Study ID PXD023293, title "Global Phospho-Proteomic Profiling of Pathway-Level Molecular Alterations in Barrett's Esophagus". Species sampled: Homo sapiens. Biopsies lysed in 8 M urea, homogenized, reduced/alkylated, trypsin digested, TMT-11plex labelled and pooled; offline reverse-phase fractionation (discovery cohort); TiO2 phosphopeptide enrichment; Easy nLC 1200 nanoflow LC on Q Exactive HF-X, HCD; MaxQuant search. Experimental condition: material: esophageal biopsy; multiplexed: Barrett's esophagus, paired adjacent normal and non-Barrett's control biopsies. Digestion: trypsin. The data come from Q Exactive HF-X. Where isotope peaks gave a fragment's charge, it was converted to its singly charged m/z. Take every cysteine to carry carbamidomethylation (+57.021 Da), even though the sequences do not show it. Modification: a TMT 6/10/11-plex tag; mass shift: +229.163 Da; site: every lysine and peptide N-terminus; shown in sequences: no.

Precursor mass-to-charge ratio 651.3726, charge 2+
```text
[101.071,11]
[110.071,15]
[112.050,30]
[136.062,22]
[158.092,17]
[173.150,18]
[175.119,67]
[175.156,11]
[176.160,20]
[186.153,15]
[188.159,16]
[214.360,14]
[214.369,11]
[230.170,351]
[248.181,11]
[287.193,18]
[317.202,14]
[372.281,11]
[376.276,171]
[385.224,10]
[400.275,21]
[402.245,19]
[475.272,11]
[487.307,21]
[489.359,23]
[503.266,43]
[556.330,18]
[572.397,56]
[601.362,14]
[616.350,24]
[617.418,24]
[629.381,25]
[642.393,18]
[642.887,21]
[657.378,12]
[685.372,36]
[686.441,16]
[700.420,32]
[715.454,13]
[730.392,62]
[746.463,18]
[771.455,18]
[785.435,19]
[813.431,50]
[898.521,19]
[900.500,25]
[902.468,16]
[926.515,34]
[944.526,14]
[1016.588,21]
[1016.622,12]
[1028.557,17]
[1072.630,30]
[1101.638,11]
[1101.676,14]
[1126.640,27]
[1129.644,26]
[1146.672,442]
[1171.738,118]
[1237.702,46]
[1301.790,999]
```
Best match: GISVNAEQVR, 90%
Mods: only the fixed ones; Mass error: +0.3 ppm; Backbone bonds with an ion: 8 of 9; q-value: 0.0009; Protein match: HEAT repeat-containing protein 1 (HEATR1, Q9H583); Taxon: Homo sapiens; Order taken from the database: V4-N5
Labelled peaks:
  175.119 y1+
  402.245 y3+
  902.468 y8+
  287.193 b1+
  400.275 b2+
  487.307 b3+
  700.420 b5+
  771.455 b6+
  900.500 b7+
  1028.557 b8+
  158.092 y1-NH3+
  372.281 a2+
  101.071 immonium Q
  230.170 tag ion